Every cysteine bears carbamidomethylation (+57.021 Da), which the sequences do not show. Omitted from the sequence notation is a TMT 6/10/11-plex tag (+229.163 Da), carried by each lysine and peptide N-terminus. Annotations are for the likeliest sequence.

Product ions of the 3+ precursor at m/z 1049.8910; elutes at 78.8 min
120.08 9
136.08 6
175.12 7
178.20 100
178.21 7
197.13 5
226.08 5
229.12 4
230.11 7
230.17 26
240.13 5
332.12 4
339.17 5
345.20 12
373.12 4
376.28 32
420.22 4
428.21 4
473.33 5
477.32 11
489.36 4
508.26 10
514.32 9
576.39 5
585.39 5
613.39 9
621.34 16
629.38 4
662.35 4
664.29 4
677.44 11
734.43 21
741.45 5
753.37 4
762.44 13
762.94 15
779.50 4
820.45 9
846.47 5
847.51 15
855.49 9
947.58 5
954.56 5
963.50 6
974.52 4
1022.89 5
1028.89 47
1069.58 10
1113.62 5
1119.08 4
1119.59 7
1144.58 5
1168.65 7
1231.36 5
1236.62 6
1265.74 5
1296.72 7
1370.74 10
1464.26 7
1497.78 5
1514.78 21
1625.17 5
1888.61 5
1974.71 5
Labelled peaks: {"y1+": 376.28, "whole tag": 230.17, "b4+": 734.43, "b3+": 621.34, "y11++ M+1": 762.94, "b5+": 847.51, "y11++": 762.44, "b1+": 345.20, "y4+": 677.44, "y2+": 477.32, "b2+": 508.26, "y15++": 963.50, "immonium Y": 136.08, "y3+": 576.39}
Likeliest peptide: DYLLLVM(ox)EATDDGRLLEYDTVTK [99%]
PTMs: oxidation on M7 | Elemental formula: C134[13C]8H229N29[15N]2O46S | Calculated monoisotopic mass: 3146.6463 Da | Precursor error: +1.6 ppm | Bonds covered: 11 of 22 | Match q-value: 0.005 | From protein: Adipocyte plasma membrane-associated protein (Apmap, Q9D7N9) | Protein positions: 224-246 | Species: Mus musculus | Residues the ladder does not order: V6-E8, A9-D12, G13-D19

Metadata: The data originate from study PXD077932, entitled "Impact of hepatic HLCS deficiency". Taxonomy: Mus musculus. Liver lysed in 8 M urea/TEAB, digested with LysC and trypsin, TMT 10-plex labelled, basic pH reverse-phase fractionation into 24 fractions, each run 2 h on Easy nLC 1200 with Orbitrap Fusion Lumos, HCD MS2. The sample: run type: fraction series; material: liver; genotype: Hlcs floxed; time: 24 h fasted; tmt mix: eGFP-injected control and iCre-injected Hlcs liver knockout; fraction: 3. Peptides were generated by digestion with trypsin. Tandem mass spectra were obtained on Orbitrap Fusion Lumos by means of HCD fragmentation.